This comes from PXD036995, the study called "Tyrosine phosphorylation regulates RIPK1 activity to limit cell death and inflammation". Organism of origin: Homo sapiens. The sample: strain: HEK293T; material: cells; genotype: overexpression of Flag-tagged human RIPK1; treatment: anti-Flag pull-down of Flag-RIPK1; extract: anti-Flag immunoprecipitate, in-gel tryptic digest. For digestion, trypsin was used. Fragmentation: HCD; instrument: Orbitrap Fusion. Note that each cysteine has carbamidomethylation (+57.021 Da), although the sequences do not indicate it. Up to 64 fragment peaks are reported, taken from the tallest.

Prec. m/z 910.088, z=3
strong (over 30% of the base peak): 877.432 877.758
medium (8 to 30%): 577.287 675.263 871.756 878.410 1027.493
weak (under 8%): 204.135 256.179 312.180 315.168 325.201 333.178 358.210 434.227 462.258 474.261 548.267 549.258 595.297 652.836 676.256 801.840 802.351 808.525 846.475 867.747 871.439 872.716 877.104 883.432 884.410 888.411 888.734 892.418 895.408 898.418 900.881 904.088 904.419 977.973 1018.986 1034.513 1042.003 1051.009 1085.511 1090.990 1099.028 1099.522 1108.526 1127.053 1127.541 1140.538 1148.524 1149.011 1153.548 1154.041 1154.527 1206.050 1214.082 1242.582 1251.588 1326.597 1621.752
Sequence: RVS(+79.97)HDPFAQQRPYENFQNTEGK
Estimated probability: 98%
Modifications: phosphorylation on S3 | Chemical formula: C115H171N36O40P | Backbone bonds with an ion: 7 of 21 | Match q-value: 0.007 | Measured neutral mass: 2727.242 Da | Residues the ladder does not order: R1-V2, S3-D5, P6-R11, P12-Q17, G21-K22
Matched peaks:
y2 204.14
b2 256.18
y3-H2O 315.17
b3-H3PO4 325.20
y3 333.18
y4 434.23
b4-H3PO4 462.26
y5 548.27
b5-H3PO4 577.29
b11-H3PO4 2+ 652.84
b5 675.26
parent-H3PO4 3+ 877.43
parent-H2O 3+ 904.09
parent-H2O 3+ iso1 904.42
b16-H3PO4 2+ 977.97
y17-NH3 2+ 1018.99
y17 2+ 1027.49
b17-H3PO4 2+ 1042.00
b17 2+ 1090.99
b18-H3PO4 2+ 1099.03
b21-H3PO4 2+ 1242.58
y11 1326.60